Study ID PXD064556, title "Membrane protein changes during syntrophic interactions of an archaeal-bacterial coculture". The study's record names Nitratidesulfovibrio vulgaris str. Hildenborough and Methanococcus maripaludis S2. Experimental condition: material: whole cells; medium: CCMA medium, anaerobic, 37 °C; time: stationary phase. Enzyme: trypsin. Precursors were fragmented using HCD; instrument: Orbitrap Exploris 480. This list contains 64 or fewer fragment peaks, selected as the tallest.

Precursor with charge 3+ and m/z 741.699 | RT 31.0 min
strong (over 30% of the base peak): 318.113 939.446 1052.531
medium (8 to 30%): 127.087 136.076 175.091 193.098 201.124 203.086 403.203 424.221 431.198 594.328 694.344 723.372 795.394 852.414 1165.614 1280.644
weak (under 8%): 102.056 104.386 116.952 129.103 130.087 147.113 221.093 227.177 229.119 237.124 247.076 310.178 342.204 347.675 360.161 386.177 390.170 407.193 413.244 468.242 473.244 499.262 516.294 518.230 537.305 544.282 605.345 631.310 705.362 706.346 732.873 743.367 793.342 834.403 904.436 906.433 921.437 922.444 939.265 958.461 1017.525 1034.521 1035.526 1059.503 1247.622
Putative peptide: GYEELKTTLETYTPEYASK
Conf.: very likely, 90%
Lower-ranked matches: none
Molecular formula: C100H151N21O36; Calculated mass: 2222.0631 Da; Explained intensity: 14%; Backbone bonds with an ion: 9 of 18; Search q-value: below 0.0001; Source protein: F420-dependent formate dehydrogenase 1 subunit alpha (fdhA1, Q6LXQ1); Location: 243-261; Species: Methanococcus maripaludis; Precursor neutral mass: 2222.075 Da; Order not fixed by the main ion series: G1-Y2, E3-T8, P14-E15, Y16-S18
What each peak is: y1 147.113, y4 468.242, y6 694.344, y6++ 347.675, y7 795.394, y8 958.461, y9 1059.503, b2 221.093, b8 922.444, b9 1035.526, y1-H2O 129.103, y1-NH3 130.087, y13-H2O++ 743.367, b8-H2O 904.436, b9-H2O 1017.525, b11-H2O 1247.622, b12-NH3++ 706.346, a2 193.098, imm(E) 102.056, imm(Y) 136.076